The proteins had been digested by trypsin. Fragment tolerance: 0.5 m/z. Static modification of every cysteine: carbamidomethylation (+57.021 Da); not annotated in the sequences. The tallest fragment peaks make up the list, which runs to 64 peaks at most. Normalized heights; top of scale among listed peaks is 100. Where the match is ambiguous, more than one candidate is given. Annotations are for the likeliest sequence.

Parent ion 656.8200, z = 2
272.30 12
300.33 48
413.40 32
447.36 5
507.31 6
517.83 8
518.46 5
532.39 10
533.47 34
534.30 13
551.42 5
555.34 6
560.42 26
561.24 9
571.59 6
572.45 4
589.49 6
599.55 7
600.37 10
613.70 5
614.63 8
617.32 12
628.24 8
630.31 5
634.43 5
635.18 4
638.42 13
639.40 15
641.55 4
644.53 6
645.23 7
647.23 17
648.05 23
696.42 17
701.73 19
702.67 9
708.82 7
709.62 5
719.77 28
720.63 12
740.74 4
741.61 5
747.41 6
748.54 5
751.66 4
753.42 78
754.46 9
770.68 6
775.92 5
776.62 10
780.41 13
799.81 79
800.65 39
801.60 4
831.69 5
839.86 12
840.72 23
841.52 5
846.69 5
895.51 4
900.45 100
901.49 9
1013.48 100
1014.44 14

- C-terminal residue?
  Arginine (R)

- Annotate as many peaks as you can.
  272.30 = a2, 300.33 = b2, 413.40 = b3, 507.31 = y8++, 532.39 = a4, 533.47 = y4, 534.30 = y4 iso1, 560.42 = b4, 561.24 = b4 iso1, 599.55 = b5-H2O, 617.32 = b5, 648.05 = precursor-H2O++, 696.42 = y5, 753.42 = y6, 754.46 = y6 iso1, 780.41 = b6, 895.51 = b7, 900.45 = y7, 901.49 = y7 iso1, 1013.48 = y8, 1014.44 = y8 iso1

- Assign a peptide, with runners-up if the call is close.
  LWLFGYDENR
Certainty: 0.99
Could also be: nothing close